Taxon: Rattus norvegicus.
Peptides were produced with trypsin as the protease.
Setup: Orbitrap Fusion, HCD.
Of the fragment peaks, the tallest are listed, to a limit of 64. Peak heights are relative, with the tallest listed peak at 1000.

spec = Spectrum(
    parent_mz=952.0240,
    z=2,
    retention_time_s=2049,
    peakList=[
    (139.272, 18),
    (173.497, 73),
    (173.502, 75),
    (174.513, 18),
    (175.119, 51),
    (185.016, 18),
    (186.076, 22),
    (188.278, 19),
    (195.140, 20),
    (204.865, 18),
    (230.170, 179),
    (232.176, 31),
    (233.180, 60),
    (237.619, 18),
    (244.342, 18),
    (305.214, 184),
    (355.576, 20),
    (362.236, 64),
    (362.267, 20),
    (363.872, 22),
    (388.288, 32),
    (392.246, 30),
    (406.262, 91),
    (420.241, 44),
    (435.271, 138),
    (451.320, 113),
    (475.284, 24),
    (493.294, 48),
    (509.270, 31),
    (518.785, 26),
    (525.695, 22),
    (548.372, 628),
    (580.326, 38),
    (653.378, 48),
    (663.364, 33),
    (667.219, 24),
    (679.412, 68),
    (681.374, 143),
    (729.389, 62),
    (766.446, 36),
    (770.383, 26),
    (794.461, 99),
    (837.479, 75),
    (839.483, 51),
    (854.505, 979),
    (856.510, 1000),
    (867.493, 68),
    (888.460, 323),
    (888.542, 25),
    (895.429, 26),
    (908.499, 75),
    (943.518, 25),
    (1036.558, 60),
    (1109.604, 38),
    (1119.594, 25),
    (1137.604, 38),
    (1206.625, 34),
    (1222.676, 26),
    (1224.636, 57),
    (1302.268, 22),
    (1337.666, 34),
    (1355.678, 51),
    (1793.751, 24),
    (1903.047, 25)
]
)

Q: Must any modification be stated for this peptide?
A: Yes, report a TMTpro tag on the N-terminus and a TMTpro tag on K12.

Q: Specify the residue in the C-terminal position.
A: The residue is lysine (K).

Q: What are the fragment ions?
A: y(1) = 451.320, y(2) = 548.372, y(3) = 679.412, y(4) = 766.446, y(5) = 867.493, y(7) = 1109.604, y(8) = 1222.676, b(1) = 406.262, b(2) = 493.294, b(3) = 580.326, b(4) = 681.374, b(5) = 794.461, b(6) = 908.499, b(7) = 1036.558, b(8) = 1137.604, b(9) = 1224.636, b(10) = 1355.678, b(2)-H2O = 475.284, b(4)-H2O = 663.364, b(8)-H2O = 1119.594, b(9)-H2O = 1206.625, b(10)-H2O = 1337.666, a(4) = 653.378, p-NH3++ = 943.518, p = 1903.047, cleaved tag = 305.214

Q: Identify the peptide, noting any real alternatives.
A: [TMTpro]-TSSTINQTSMPK[TMTpro]
ID confidence: 0.99

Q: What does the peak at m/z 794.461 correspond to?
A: The ion observed at m/z 794.461 is b(5). It represents the first 5 residues (TSSTI), charge 1+.

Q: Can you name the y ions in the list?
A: y1, y2, y3, y4, y5, y7 and y8.